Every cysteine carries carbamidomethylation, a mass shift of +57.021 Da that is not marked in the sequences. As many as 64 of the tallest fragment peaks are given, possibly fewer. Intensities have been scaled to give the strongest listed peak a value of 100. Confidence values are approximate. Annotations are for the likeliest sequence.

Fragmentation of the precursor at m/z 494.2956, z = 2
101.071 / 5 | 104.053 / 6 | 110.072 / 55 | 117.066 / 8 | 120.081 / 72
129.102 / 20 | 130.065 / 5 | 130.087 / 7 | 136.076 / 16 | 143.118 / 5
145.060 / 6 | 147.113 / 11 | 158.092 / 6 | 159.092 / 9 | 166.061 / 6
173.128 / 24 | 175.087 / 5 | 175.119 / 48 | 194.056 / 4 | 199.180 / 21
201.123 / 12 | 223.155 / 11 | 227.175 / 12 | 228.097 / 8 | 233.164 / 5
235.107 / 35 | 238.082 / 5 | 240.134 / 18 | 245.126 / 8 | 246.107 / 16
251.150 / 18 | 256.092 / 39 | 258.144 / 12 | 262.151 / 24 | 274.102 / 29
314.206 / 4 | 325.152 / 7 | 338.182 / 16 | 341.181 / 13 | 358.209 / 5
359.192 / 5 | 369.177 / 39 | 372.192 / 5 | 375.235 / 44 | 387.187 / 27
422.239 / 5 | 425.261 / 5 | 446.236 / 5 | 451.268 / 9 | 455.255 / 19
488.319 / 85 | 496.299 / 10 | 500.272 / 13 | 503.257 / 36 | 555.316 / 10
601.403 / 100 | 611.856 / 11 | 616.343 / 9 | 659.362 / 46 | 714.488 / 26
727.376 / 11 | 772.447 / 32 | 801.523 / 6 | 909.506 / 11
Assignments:
175.119  y1 +R
262.151  y2 +S
375.235  y3 +I
488.319  y4 +L
601.403  y5 +L
714.488  y6 +L
801.523  y7 +S
274.102  b3 +(fo)-TGS
387.187  b4 +L
500.272  b5 +L
158.092  y1-NH3
245.126  y2-NH3
358.209  y3-NH3
256.092  b3-H2O
369.177  b4-H2O
246.107  a3
359.192  a4
117.066  internal-GS-CO
145.060  internal-GS
173.128  internal-SL-CO
199.180  internal-LL-CO
201.123  internal-SL
227.175  internal-LL
240.134  internal-GSL-H2O
258.144  internal-GSL
314.206  internal-SLL
Possible identities: {"(fo)-TGSLLLISR": "90%"}
Mods: formylation on the N-terminus
Monoisotopic mass: 986.5760 Da
Precursor mass error: +0.6 ppm
Matched intensity: 53%
Backbone bonds with an ion: 7 of 8
From protein: Solute carrier family 22 member 12 (Slc22a12, Q8CFZ5)
Protein positions: 394-402
Taxon: Mus musculus
Observed mass: 986.577 Da
Order not fixed by the main ion series: T1-G2

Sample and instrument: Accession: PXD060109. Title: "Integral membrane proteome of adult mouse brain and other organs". Taxon: Mus musculus. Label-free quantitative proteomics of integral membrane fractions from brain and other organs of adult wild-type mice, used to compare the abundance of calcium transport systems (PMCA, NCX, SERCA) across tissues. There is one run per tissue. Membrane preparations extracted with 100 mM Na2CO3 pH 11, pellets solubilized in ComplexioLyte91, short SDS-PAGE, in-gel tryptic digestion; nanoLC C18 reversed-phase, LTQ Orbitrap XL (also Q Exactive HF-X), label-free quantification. Digestion protease: trypsin.